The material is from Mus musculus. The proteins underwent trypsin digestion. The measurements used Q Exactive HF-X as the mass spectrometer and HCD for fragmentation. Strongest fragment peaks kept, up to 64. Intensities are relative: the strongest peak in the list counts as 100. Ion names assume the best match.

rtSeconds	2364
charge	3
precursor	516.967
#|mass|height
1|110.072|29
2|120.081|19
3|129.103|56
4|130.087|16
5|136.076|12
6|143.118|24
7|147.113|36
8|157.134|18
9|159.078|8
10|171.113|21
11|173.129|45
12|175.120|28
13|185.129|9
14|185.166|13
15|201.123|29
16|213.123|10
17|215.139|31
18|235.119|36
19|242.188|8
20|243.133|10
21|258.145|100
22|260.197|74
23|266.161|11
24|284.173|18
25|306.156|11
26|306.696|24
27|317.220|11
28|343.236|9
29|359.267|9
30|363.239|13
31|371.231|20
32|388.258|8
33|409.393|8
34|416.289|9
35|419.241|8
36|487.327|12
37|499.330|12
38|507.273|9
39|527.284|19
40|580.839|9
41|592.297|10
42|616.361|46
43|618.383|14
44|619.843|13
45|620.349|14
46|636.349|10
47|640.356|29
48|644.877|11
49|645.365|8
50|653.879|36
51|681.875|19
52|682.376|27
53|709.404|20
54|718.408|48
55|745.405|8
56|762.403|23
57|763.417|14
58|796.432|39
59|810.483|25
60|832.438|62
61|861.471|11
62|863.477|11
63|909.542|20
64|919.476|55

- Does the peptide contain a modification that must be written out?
  Modifications to report: none.

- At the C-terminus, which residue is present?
  Residue: lysine (K).

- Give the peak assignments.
  147.113 is y1 +K; 284.173 is y2 +H; 796.432 is y7; 653.879 is y11(2+); 718.408 is y12(2+) +E; 243.133 is b2 +LE; 527.284 is b4 +QR; 810.483 is b7 +IIG; 909.542 is b8 +V; 129.103 is y1-H2O; 130.087 is y1-NH3; 266.161 is y2-H2O; 580.839 is y10-H2O(2+); 644.877 is y11-H2O(2+); 645.365 is y11-NH3(2+); 709.404 is y12-H2O(2+); 215.139 is a2; 110.072 is imm. H

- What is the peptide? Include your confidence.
  LEQRIIGVINEHK (0.99)